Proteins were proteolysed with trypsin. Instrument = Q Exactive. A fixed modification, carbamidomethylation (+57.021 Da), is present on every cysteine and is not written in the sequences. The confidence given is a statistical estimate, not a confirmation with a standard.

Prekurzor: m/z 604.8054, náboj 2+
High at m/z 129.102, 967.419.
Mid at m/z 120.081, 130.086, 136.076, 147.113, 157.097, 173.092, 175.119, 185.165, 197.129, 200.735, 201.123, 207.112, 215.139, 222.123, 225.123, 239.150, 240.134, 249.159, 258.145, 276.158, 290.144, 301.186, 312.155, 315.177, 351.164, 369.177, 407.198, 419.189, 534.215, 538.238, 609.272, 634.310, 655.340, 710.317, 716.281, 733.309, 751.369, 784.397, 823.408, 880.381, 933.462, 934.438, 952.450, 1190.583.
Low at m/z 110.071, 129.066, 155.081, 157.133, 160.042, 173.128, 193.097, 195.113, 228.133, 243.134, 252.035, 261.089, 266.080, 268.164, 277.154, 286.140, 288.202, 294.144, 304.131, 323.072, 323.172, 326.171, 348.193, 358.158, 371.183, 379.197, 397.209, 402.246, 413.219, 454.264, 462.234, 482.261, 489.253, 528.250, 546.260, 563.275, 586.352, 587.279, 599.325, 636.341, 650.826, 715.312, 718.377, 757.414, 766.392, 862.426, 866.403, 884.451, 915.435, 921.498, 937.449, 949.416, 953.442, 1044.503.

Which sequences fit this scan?
QKELTAMMEK 0.99

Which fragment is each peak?
* 147.113 = y1
* 276.158 = y2
* 407.198 = y3
* 538.238 = y4
* 609.272 = y5
* 710.317 = y6
* 823.408 = y7
* 952.450 = y8
* 933.462 = b8
* 129.102 = y1-H2O
* 130.086 = y1-NH3
* 258.145 = y2-H2O
* 934.438 = y8-H2O
* 239.150 = b2-H2O
* 240.134 = b2-NH3
* 369.177 = b3-NH3
* 482.261 = b4-NH3
* 784.397 = b7-H2O
* 915.435 = b8-H2O
* 1044.503 = b9-H2O
Probably mixed in: ELSFQADEDR [z=2] - y1 175.119, b2 243.134, y2 290.144, y3 419.189, y4 534.215, y6 733.309, y7 880.381, y8 967.419